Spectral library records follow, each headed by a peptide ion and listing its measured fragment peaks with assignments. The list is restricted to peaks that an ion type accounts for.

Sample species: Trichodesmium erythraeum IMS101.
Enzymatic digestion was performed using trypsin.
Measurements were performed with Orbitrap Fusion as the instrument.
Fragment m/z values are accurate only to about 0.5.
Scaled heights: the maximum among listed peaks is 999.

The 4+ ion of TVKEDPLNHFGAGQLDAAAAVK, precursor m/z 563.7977
862.42: 160 "b16^2"
759.41: 155 "y8 iso1"
758.41: 258 "y8"
747.89: 317 "b14^2"
683.83: 305 "b13^2"
670.28: 135 "b6"
655.33: 219 "b12^2"
646.33: 354 "y7 iso1"
645.35: 999 "y7"
573.32: 448 "b5"
531.34: 258 "y6 iso1"
530.34: 606 "y6"
517.75: 134 "b9^2"
513.28: 136 "y6-NH3"
460.22: 185 "y5 iso1"
459.24: 644 "y5"
458.26: 158 "b4"
388.23: 284 "y4"
329.13: 298 "b3"
317.26: 257 "y3"
246.19: 187 "y2"
229.13: 204 "y2-NH3"
228.14: 150 "y2-H2O"
201.12: 262 "b2"
183.13: 185 "b2-H2O"
173.10: 460 "a2"
147.09: 252 "y1"
129.15: 652 "y1-H2O"
Est. probability: 0.99

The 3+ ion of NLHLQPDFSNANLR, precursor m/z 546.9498
822.45: 379 "y7 iso1"
821.40: 716 "y7"
818.39: 344 "b7"
675.36: 401 "y6 iso1"
674.41: 963 "y6"
607.23: 379 "b5 iso1"
606.37: 978 "b5"
588.28: 407 "y5 iso1"
587.30: 999 "y5"
570.30: 148 "y5-NH3"
483.22: 185 "b8^2"
478.30: 440 "b4"
474.17: 158 "y4 iso1"
473.29: 486 "y4"
402.23: 298 "y3"
366.21: 143 "b3 iso1"
365.20: 532 "b3"
347.20: 279 "b3-H2O"
288.21: 202 "y2"
200.10: 190 "a2"
175.14: 405 "y1"
157.12: 186 "y1-H2O"
Est. probability: 0.99

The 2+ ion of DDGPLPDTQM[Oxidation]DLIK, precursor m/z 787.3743
1077.46: 476 "y9 iso1"
1076.47: 999 "y9"
1059.51: 64 "y9-NH3"
979.41: 71 "y8"
865.41: 98 "y7 iso1"
864.41: 257 "y7"
577.21: 81 "b6-H2O"
538.73: 286 "y9^2"
498.21: 83 "b5"
488.28: 81 "y4"
470.23: 189 "a5 or y4-H2O"
385.13: 314 "b4"
367.09: 102 "b4-H2O"
356.17: 185 "y3-NH3"
288.02: 96 "b3"
270.17: 92 "b3-H2O"
260.26: 58 "y2"
231.04: 93 "b2"
213.17: 63 "b2-H2O"
147.10: 100 "y1"
129.05: 50 "y1-H2O"
Est. probability: 0.99